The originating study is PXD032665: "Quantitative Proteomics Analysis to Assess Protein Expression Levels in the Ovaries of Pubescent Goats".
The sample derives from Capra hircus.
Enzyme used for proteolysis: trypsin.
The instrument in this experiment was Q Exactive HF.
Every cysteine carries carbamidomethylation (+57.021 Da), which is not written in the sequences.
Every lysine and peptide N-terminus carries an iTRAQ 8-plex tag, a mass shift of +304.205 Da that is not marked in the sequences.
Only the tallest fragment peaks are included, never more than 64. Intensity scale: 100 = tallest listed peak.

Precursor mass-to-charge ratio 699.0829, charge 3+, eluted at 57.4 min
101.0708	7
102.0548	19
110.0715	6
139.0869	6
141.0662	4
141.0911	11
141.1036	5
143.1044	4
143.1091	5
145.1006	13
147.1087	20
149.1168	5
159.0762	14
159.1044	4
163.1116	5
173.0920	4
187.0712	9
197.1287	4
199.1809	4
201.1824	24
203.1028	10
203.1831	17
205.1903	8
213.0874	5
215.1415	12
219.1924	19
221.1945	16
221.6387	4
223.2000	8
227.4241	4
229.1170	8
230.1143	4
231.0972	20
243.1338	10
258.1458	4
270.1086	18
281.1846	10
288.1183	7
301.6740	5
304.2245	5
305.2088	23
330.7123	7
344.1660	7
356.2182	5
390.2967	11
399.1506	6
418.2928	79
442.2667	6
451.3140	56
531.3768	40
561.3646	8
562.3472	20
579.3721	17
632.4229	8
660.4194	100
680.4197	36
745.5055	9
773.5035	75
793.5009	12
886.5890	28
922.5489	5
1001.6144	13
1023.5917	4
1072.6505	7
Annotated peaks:
- 451.3140: y1
- 579.3721: y2
- 680.4197: y3
- 793.5009: y4
- 922.5489: y5
- 1023.5917: y6
- 418.2928: b1
- 531.3768: b2
- 660.4194: b3
- 773.5035: b4
- 886.5890: b5
- 1001.6144: b6
- 1072.6505: b7
- 561.3646: y2-H2O
- 562.3472: y2-NH3
- 390.2967: a1
- 632.4229: a3
- 745.5055: a4
- 159.0762: N[+0.9840]A-CO internal
- 173.0920: AT internal
- 187.0712: N[+0.9840]A internal
- 203.1028: TE-CO internal
- 213.0874: TE-H2O internal
- 229.1170: LN[+0.9840] internal
- 230.1143: TQ internal
- 231.0972: TE internal
- 243.1338: IE internal
- 270.1086: N[+0.9840]AT-H2O internal
- 288.1183: N[+0.9840]AT internal
- 356.2182: IEL internal
- 101.0708: imm(Q)
- 102.0548: imm(E)
- 305.2088: intact tag
Rank 1: IIELLN[+0.9840]ATELTQK
Estimated confidence: high, 99%
Lower-ranked matches: none found
Molecular formula: C80[13C]14H163N21[15N]2O29 | Monoisotopic mass: 2094.2397 Da | Bonds covered: 12 of 12 | Observed mass: 2094.227 Da | Residues whose order the peaks leave open: none